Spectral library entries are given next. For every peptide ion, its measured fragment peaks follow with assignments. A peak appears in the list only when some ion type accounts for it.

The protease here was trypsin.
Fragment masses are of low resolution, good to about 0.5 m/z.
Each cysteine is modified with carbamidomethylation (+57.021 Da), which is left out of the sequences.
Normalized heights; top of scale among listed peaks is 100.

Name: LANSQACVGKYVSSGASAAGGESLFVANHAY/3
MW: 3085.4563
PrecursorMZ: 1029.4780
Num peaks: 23
504.16 14 y4
575.20 39 y5
674.29 35 y6
675.28 10 y6 isotope
821.36 44 y7
822.36 20 y7 isotope
854.86 11 y18²⁺
898.39 42 y19²⁺
934.43 14 y8
1011.43 66 b10-H2O
1021.49 15 y9
1150.52 13 y10
1207.51 24 y11
1208.55 18 y11 isotope
1264.55 100 y12
1265.51 44 y12 isotope
1335.61 57 y13
1336.59 38 y13 isotope
1406.64 25 y14
1407.60 15 y14 isotope
1465.70 14 b14
1493.60 24 y15
1494.67 19 y15 isotope
Estimated probability: 90%